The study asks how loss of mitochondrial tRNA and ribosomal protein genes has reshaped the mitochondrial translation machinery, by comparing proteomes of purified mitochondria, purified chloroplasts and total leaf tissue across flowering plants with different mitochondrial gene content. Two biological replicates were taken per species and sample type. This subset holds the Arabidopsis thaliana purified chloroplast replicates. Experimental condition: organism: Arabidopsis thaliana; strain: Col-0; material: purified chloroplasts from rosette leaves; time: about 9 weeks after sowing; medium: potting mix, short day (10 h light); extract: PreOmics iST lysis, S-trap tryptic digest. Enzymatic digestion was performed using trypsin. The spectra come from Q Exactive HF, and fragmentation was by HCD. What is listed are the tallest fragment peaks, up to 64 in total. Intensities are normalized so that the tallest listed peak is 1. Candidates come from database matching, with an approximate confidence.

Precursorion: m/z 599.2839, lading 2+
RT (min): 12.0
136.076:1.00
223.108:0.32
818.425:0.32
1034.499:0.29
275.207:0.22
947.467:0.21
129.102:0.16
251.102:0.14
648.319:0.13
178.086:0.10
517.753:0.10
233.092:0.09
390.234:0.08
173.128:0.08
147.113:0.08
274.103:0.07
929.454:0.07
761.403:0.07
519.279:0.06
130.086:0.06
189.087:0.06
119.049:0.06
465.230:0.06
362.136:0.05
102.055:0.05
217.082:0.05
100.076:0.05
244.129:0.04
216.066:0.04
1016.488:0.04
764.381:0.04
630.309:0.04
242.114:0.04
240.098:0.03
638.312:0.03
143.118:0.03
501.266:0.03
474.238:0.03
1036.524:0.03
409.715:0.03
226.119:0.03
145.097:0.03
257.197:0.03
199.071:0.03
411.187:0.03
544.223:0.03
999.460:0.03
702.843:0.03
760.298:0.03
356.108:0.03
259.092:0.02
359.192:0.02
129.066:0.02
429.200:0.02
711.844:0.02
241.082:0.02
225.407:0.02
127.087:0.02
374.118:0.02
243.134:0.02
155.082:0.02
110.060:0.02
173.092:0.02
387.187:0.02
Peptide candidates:
- YSEGLEEDKK | secure
PTMs: none
Elemental formula: C51H80N12O21
Monoisotopic mass: 1196.5561 Da
Error: -2.4 ppm
Explained intensity: 82%
Cleavages seen: 9 of 9
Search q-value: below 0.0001
Neutral mass: 1196.553 Da
Explained peaks:
- 102.055: E immonium
- 129.102: y1-H2O
- 130.086: y1-NH3
- 136.076: Y immonium
- 147.113: y1
- 189.087: internal-SE-CO
- 199.071: internal-SE-H2O
- 217.082: internal-SE
- 223.108: a2
- 233.092: b2-H2O
- 241.082: internal-EE-H2O
- 243.134: internal-LE
- 244.129: internal-DK
- 251.102: b2
- 257.197: y2-H2O
- 259.092: internal-EE
- 274.103: internal-SEG
- 275.207: y2
- 356.108: internal-EED-H2O
- 362.136: b3-H2O
- 374.118: internal-EED
- 387.187: internal-SEGL
- 390.234: y3
- 409.715: y7²⁺
- 429.200: internal-EGLE
- 465.230: y8-H2O²⁺
- 474.238: y8²⁺
- 501.266: y4-H2O
- 517.753: y9²⁺
- 519.279: y4
- 630.309: y5-H2O
- 648.319: y5
- 761.403: y6
- 818.425: y7
- 929.454: y8-H2O
- 947.467: y8
- 1016.488: y9-H2O
- 1034.499: y9